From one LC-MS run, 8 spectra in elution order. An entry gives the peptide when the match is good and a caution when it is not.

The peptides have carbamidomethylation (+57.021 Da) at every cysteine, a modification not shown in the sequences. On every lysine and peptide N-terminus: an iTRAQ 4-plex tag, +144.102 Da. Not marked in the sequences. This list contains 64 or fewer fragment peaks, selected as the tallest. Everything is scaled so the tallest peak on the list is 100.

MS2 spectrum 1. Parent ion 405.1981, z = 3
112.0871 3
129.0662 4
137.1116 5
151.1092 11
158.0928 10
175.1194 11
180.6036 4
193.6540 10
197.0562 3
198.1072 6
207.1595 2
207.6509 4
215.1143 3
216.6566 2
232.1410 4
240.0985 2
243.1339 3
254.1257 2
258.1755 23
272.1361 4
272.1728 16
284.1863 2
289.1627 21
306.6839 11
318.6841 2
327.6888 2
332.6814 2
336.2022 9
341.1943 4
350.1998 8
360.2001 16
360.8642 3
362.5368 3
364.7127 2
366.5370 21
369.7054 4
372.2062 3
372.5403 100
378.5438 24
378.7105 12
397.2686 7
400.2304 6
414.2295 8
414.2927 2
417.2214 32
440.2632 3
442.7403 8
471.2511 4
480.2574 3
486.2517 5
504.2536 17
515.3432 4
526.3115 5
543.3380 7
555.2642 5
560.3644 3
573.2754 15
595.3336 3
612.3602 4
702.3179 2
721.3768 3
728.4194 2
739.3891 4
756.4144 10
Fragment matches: 175.1194 -> y1 | 232.1410 -> y2 | 289.1627 -> y3 | 360.2001 -> y4 | 180.6036 -> y4 2+ | 417.2214 -> y5 | 504.2536 -> y6 | 151.1092 -> b1 2+ | 414.2927 -> b2 | 207.6509 -> b2 2+ | 543.3380 -> b3 | 272.1728 -> b3 2+ | 158.0928 -> y1-NH3 | 215.1143 -> y2-NH3 | 272.1361 -> y3-NH3 | 573.2754 -> y7-H3PO4 | 702.3179 -> y8-H3PO4 | 397.2686 -> b2-NH3 | 526.3115 -> b3-NH3 | 612.3602 -> b4-H3PO4 | 306.6839 -> b4-H3PO4 2+ | 350.1998 -> b5-H3PO4 2+ | 756.4144 -> b6-H3PO4 | 378.7105 -> b6-H3PO4 2+ | 414.2295 -> b7-H3PO4 2+ | 442.7403 -> b8-H3PO4 2+ | 471.2511 -> b9-H3PO4 2+ | 515.3432 -> a3 | 372.5403 -> prec-H3PO4 3+ | 129.0662 -> int(GA) | 243.1339 -> int(LE) | 112.0871 -> immonium R-NH3
Putative peptide: RLES[+79.9663]SGAGGR (0.98)

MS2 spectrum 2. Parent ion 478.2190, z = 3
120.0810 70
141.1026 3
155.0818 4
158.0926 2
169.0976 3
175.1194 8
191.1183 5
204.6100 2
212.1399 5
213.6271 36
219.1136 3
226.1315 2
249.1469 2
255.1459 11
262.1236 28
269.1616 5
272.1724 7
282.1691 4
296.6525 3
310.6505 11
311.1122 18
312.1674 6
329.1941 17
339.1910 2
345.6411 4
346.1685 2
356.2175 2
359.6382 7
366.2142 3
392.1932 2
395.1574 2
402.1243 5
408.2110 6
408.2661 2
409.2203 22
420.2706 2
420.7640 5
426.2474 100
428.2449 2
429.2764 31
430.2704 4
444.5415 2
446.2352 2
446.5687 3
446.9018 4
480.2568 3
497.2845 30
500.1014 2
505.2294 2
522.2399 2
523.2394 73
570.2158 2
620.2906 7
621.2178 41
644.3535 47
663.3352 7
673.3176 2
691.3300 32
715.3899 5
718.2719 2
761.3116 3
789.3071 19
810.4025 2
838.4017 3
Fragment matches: 175.1194 -> y1 | 272.1724 -> y2 | 329.1941 -> y3 | 426.2474 -> y4 | 213.6271 -> y4 2+ | 497.2845 -> y5 | 249.1469 -> y5 2+ | 644.3535 -> y6 | 715.3899 -> y7 | 282.1691 -> b1 | 339.1910 -> b2 | 621.2178 -> b4 | 311.1122 -> b4 2+ | 718.2719 -> b5 | 359.6382 -> b5 2+ | 789.3071 -> b6 | 395.1574 -> b6 2+ | 158.0926 -> y1-NH3 | 255.1459 -> y2-NH3 | 312.1674 -> y3-NH3 | 409.2203 -> y4-NH3 | 480.2568 -> y5-NH3 | 408.2110 -> b3-H3PO4 | 204.6100 -> b3-H3PO4 2+ | 523.2394 -> b4-H3PO4 | 262.1236 -> b4-H3PO4 2+ | 620.2906 -> b5-H3PO4 | 310.6505 -> b5-H3PO4 2+ | 691.3300 -> b6-H3PO4 | 346.1685 -> b6-H3PO4 2+ | 838.4017 -> b7-H3PO4 | 761.3116 -> a6 | 141.1026 -> int(PA-CO) | 155.0818 -> int(PG) | 169.0976 -> int(PA) | 191.1183 -> int(AF-CO) | 219.1136 -> int(AF) | 120.0810 -> immonium F
Putative peptide: HGS[+79.9663]DPAFAPGPR (0.99)

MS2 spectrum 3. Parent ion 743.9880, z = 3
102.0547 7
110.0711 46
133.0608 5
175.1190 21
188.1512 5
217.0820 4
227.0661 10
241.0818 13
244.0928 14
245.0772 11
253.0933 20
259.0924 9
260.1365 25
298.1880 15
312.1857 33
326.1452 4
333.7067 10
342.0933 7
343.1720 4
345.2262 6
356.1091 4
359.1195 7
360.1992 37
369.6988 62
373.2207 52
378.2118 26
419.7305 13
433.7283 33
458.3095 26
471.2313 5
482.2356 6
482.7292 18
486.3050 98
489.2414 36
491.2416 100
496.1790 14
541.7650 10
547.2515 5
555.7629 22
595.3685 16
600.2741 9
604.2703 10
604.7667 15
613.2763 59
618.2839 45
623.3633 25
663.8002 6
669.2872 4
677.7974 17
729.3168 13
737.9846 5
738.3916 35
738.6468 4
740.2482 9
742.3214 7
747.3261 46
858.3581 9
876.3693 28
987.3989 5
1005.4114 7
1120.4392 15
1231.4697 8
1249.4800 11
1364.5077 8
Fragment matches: 175.1190 -> y1 | 360.1992 -> y3 | 489.2414 -> y4 | 618.2839 -> y5 | 747.3261 -> y6 | 876.3693 -> y7 | 1005.4114 -> y8 | 1120.4392 -> y9 | 1249.4800 -> y10 | 1364.5077 -> y11 | 260.1365 -> b1 | 373.2207 -> b2 | 486.3050 -> b3 | 623.3633 -> b4 | 312.1857 -> b4 2+ | 738.3916 -> b5 | 369.6988 -> b5 2+ | 433.7283 -> b6 2+ | 491.2416 -> b7 2+ | 555.7629 -> b8 2+ | 613.2763 -> b9 2+ | 677.7974 -> b10 2+ | 742.3214 -> b11 2+ | 343.1720 -> y3-NH3 | 471.2313 -> y4-H2O | 600.2741 -> y5-H2O | 729.3168 -> y6-H2O | 858.3581 -> y7-H2O | 987.3989 -> y8-H2O | 1231.4697 -> y10-H2O | 482.2356 -> b7-H2O 2+ | 482.7292 -> b7-NH3 2+ | 547.2515 -> b8-NH3 2+ | 604.2703 -> b9-H2O 2+ | 604.7667 -> b9-NH3 2+ | 669.2872 -> b10-NH3 2+ | 345.2262 -> a2 | 458.3095 -> a3 | 595.3685 -> a4 | 737.9846 -> prec-H2O 3+ | 217.0820 -> int(DE-CO) | 227.0661 -> int(DE-H2O) | 241.0818 -> int(EE-H2O) | 244.0928 -> int(DQ) | 245.0772 -> int(DE) | 253.0933 -> int(HD) | 259.0924 -> int(EE) | 359.1195 -> int(DQD) | 496.1790 -> int(HDQD) | 102.0547 -> immonium E | 110.0711 -> immonium H
Putative peptide: DLIHDQDEDEEEEEGQR (0.99)

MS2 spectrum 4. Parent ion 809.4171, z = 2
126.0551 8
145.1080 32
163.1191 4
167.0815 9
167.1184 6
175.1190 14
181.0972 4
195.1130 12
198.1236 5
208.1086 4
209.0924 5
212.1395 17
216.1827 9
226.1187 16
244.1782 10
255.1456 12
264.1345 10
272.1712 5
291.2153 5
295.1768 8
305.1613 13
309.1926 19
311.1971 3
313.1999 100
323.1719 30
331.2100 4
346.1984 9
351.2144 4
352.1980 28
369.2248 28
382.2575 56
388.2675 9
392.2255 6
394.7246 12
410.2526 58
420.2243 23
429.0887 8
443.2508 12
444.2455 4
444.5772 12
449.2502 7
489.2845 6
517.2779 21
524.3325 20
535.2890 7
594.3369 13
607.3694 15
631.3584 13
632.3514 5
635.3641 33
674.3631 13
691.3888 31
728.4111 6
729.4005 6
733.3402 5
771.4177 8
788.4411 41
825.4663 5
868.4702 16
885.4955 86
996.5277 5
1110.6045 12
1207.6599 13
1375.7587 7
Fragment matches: 175.1190 -> y1 | 272.1712 -> y2 | 369.2248 -> y3 | 594.3369 -> y5 | 691.3888 -> y6 | 346.1984 -> y6 2+ | 788.4411 -> y7 | 394.7246 -> y7 2+ | 885.4955 -> y8 | 443.2508 -> y8 2+ | 1110.6045 -> y10 | 1207.6599 -> y11 | 244.1782 -> b1 | 733.3402 -> b5 | 255.1456 -> y2-NH3 | 351.2144 -> y3-H2O | 352.1980 -> y3-NH3 | 674.3631 -> y6-NH3 | 771.4177 -> y7-NH3 | 868.4702 -> y8-NH3 | 996.5277 -> y9-NH3 | 313.1999 -> b2-H3PO4 | 410.2526 -> b3-H3PO4 | 635.3641 -> b5-H3PO4 | 216.1827 -> a1 | 167.1184 -> int(PP-CO) | 195.1130 -> int(PP) | 198.1236 -> int(PQ-CO) | 226.1187 -> int(PQ) | 323.1719 -> int(PPQ) | 420.2243 -> int(PPQP) | 517.2779 -> int(PPQPP) | 145.1080 -> whole tag
Putative peptide: VS[+79.9663]PPQPPPPQPPR (0.99)

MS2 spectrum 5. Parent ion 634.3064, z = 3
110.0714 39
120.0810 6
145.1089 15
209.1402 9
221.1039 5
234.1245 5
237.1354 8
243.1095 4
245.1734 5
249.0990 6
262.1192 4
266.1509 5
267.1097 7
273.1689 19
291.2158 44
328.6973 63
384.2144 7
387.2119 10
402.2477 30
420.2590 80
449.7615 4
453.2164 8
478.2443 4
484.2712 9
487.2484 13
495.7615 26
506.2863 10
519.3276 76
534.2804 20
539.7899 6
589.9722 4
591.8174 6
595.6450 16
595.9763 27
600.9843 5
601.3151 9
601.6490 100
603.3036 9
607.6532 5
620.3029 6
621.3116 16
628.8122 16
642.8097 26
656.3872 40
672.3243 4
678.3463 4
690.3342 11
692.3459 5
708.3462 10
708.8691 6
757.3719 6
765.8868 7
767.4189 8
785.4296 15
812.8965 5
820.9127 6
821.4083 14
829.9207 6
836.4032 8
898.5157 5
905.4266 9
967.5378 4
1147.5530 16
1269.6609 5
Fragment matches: 291.2158 -> y1 | 420.2590 -> y2 | 519.3276 -> y3 | 656.3872 -> y4 | 328.6973 -> y4 2+ | 785.4296 -> y5 | 898.5157 -> y6 | 449.7615 -> y6 2+ | 273.1689 -> b1 | 387.2119 -> b2 | 534.2804 -> b3 | 621.3116 -> b4 | 708.3462 -> b5 | 836.4032 -> b6 | 402.2477 -> y2-H2O | 767.4189 -> y5-H2O | 384.2144 -> y5-H2O 2+ | 967.5378 -> y7-H3PO4 | 484.2712 -> y7-H3PO4 2+ | 591.8174 -> y9-H3PO4 2+ | 1269.6609 -> y10-H3PO4 | 708.8691 -> y11-H3PO4 2+ | 765.8868 -> y12-H3PO4 2+ | 603.3036 -> b4-H2O | 690.3342 -> b5-H2O | 905.4266 -> b7-H3PO4 | 1147.5530 -> b9-H3PO4 | 642.8097 -> b10-H3PO4 2+ | 692.3459 -> b11-H3PO4 2+ | 245.1734 -> a1 | 506.2863 -> a3 | 601.6490 -> prec-H3PO4 3+ | 209.1402 -> int(HV-CO) | 234.1245 -> int(NF-CO) | 237.1354 -> int(HV) | 249.0990 -> int(EH-H2O) | 262.1192 -> int(NF) | 267.1097 -> int(EH) | 110.0714 -> immonium H | 120.0810 -> immonium F | 145.1089 -> whole tag
Putative peptide: QNFSSQS[+79.9663]LEHVEK (0.99)

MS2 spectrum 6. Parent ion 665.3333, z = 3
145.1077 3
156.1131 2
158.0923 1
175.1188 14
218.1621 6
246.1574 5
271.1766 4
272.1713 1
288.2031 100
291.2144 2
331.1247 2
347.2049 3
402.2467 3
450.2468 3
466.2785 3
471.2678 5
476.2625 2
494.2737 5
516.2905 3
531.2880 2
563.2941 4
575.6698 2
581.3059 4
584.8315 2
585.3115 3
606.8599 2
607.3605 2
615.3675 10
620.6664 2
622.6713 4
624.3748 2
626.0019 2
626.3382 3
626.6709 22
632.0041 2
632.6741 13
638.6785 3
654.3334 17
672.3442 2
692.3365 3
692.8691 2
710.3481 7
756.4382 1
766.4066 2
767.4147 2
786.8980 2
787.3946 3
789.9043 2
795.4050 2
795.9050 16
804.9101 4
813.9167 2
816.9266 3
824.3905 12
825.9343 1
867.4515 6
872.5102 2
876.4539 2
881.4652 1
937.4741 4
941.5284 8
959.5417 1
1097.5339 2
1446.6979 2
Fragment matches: 175.1188 -> y1 | 288.2031 -> y2 | 531.2880 -> y4 | 402.2467 -> y5 2+ | 246.1574 -> b1 | 347.2049 -> b2 | 494.2737 -> b3 | 581.3059 -> b4 | 710.3481 -> b5 | 824.3905 -> b6 | 937.4741 -> b7 | 158.0923 -> y1-NH3 | 271.1766 -> y2-NH3 | 872.5102 -> y6-H3PO4 | 959.5417 -> y7-H3PO4 | 825.9343 -> y13-H3PO4 2+ | 476.2625 -> b3-H2O | 563.2941 -> b4-H2O | 692.3365 -> b5-H2O | 804.9101 -> b12-H3PO4 2+ | 218.1621 -> a1 | 466.2785 -> a3 | 632.6741 -> prec-H3PO4 3+ | 331.1247 -> int(SEN) | 516.2905 -> int(KQD) | 145.1077 -> whole tag
Putative peptide: TTFSENLSS[+79.9663]KQDIR (0.75); or TTFSENLS[+79.9663]SKQDIR (0.20)
Localization is not certain.

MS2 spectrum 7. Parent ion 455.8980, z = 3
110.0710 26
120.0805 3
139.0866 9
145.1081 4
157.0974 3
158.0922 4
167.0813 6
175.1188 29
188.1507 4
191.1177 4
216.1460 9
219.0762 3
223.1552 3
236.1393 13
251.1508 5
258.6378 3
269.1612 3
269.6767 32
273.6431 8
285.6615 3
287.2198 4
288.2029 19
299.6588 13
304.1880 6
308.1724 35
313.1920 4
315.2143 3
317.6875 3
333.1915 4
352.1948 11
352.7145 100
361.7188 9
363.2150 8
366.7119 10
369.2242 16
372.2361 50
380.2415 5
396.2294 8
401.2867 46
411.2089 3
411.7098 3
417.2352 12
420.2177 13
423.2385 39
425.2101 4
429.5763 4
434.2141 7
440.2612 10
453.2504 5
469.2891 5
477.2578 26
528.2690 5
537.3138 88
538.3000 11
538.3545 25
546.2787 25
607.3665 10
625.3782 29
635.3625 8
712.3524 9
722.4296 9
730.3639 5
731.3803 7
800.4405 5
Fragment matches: 175.1188 -> y1 | 288.2029 -> y2 | 401.2867 -> y3 | 269.6767 -> y4 2+ | 625.3782 -> y5 | 313.1920 -> y5 2+ | 722.4296 -> y6 | 361.7188 -> y6 2+ | 216.1460 -> b1 | 363.2150 -> b2 | 477.2578 -> b3 | 158.0922 -> y1-NH3 | 607.3665 -> y5-H2O | 304.1880 -> y5-H2O 2+ | 352.7145 -> y6-H2O 2+ | 396.2294 -> y7-H3PO4 2+ | 453.2504 -> y8-H3PO4 2+ | 546.2787 -> b4-H3PO4 | 730.3639 -> b6-H3PO4 | 434.2141 -> b7-H3PO4 2+ | 188.1507 -> a1 | 423.2385 -> prec-H3PO4 3+ | 223.1552 -> int(HL-CO) | 251.1508 -> int(HL) | 110.0710 -> immonium H | 120.0805 -> immonium F | 145.1081 -> whole tag
Putative peptide: AFNS[+79.9663]PSHLIR (0.99)

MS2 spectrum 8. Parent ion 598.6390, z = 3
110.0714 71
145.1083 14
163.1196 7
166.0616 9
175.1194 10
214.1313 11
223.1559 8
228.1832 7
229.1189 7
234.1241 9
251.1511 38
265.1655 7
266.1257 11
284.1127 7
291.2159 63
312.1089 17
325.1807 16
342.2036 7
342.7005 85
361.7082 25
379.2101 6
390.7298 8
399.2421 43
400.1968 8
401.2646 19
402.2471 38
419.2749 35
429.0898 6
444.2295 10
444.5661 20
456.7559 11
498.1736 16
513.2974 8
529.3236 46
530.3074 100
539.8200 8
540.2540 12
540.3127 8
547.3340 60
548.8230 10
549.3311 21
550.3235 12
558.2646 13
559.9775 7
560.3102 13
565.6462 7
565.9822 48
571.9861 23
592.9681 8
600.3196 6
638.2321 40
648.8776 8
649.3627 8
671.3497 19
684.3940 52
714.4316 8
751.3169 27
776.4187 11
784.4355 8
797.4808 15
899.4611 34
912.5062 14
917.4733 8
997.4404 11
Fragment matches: 291.2159 -> y1 | 419.2749 -> y2 | 547.3340 -> y3 | 684.3940 -> y4 | 342.7005 -> y4 2+ | 797.4808 -> y5 | 399.2421 -> y5 2+ | 912.5062 -> y6 | 456.7559 -> y6 2+ | 513.2974 -> y7 2+ | 648.8776 -> y10 2+ | 312.1089 -> b1 | 498.1736 -> b3 | 997.4404 -> b8 | 401.2646 -> y2-H2O | 402.2471 -> y2-NH3 | 529.3236 -> y3-H2O | 530.3074 -> y3-NH3 | 390.7298 -> y5-NH3 2+ | 400.1968 -> b3-H3PO4 | 558.2646 -> b5-H3PO4 | 638.2321 -> b5-H2O | 671.3497 -> b6-H3PO4 | 751.3169 -> b6-H2O | 784.4355 -> b7-H3PO4 | 899.4611 -> b8-H3PO4 | 284.1127 -> a1 | 565.9822 -> prec-H3PO4 3+ | 592.9681 -> prec-NH3 3+ | 223.1559 -> int(LH-CO) | 229.1189 -> int(LD) | 251.1511 -> int(LH) | 266.1257 -> int(HQ) | 342.2036 -> int(LLD) | 379.2101 -> int(LHQ) | 110.0714 -> immonium H | 145.1083 -> whole tag
Putative peptide: S[+79.9663]GEGTLLDLHQQK (0.99)

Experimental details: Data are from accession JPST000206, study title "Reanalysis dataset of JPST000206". Taxon: Homo sapiens. Quantitative phosphoproteomics comparing a metastatic clone of the colorectal cancer cell line HCT116 with its non-metastatic parent clone. Recorded for this sample: strain: HCT116; material: cells; extract: IMAC phosphopeptide enrichment; itraq mix: metastatic clone (116, 117) and non-metastatic parent clone (114, 115). Protein digestion was performed with trypsin. Measurements were performed with LTQ Orbitrap Velos as the instrument.